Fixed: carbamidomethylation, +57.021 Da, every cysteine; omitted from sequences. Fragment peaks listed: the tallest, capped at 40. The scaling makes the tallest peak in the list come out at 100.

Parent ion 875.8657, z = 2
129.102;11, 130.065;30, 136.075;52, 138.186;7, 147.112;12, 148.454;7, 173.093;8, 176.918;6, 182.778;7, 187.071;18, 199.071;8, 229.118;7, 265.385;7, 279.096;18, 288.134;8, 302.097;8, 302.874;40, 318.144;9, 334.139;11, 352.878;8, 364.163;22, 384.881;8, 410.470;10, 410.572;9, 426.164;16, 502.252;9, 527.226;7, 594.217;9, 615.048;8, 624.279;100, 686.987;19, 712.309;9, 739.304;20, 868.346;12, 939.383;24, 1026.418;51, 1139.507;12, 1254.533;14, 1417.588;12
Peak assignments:
- 147.112: y_1
- 364.163: y_3
- 527.226: y_4
- 624.279: y_5
- 739.304: y_6
- 868.346: y_7
- 939.383: y_8
- 1026.418: y_9
- 1139.507: y_10
- 1254.533: y_11
- 1417.588: y_12
- 187.071: b_2
- 334.139: b_3
- 129.102: y_1-18
- 426.164: y_7-17^2
- 594.217: b_5-18
- 229.118: int(DL)
- 279.096: int(YD)
- 318.144: int(PYG)
- 136.075: Y immonium
Peptide: EGFYDLSAEDPYGCK
ID confidence: 99%
Next best: none found
PTMs: only the fixed ones
Chemical formula: C77H107N17O28S
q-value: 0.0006
From protein: Laminin subunit beta-1 (Lamb1, P02469)
Protein positions: 442-456
Taxon: Mus musculus
Measured neutral mass: 1749.717 Da

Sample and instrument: Taxonomy: Mus musculus. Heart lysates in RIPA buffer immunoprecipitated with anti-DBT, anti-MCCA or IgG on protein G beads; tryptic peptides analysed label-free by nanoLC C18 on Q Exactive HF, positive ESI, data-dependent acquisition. The sample: genotype: wild type; treatment: IgG control pull-down. Digestion was done with trypsin. The fragments were produced by HCD.